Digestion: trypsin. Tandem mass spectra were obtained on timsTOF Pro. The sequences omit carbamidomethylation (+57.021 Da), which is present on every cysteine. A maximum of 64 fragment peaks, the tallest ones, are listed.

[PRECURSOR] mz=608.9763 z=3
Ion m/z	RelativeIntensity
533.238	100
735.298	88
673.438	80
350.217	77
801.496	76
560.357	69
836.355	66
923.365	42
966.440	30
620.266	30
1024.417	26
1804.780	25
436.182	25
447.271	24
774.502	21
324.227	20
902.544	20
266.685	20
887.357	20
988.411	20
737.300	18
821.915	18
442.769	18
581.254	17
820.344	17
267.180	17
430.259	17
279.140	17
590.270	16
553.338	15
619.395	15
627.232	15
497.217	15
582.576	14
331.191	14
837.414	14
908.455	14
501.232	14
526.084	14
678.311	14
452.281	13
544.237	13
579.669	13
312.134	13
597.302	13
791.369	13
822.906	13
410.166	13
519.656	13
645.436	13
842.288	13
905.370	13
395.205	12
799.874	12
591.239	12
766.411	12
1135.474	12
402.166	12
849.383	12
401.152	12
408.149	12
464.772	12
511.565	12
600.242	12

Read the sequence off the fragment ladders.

The neutral mass of the precursor (m/z 608.9763, 3+) is 1823.907 Da.

y ions, from the C-terminus, starting at water plus a proton (19.018):
y(n) 436.182: +417.164 = residues left unassigned
y(n) 533.238: +97.056 = P
y(n) 620.266: +87.028 = S
y(n) 735.298: +115.032 = D
y(n) 836.355: +101.057 = T
y(n) 1024.417: +188.062 = a gap that fits G + M, or S + T (order open)
What is left from the last y ion to MH+: 800.50 = residues left unassigned

b ions, from the N-terminus, starting at a proton (1.007):
b(n) 350.217: +349.210 = residues left unassigned
b(n) 447.271: +97.054 = P
b(n) 560.357: +113.086 = L/I
b(n) 673.438: +113.081 = L/I
b(n) 801.496: +128.058 = Q
b(n) 902.544: +101.048 = T

Between the cleavages of b 902.544 and y 836.355, by the precursor mass: 87.02 = S

That gives <349.210>PLLQTSTDSP<417.164>; these steps do not settle the rest. Each L may be isoleucine.

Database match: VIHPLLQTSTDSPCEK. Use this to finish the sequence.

349.210 Da is VIH, whose residues add up to 349.211.
417.164 Da is C[Carbamidomethyl]EK, whose residues add up to 417.168.
The peptide's calculated mass is 1823.909 Da.

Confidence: 0.99
Interpreted peaks: PLL internal (324.23) | b3 (350.22) | y7-NH3^2 (410.17) | y3 (436.18) | b8-H2O^2 (442.77) | b4 (447.27) | y4 (533.24) | b5 (560.36) | y5 (620.27) | b6 (673.44) | y6 (735.30) | b7 (801.50) | y7 (836.36) | b8 (902.54) | y8-H2O (905.37) | y8 (923.37) | y9 (1024.42)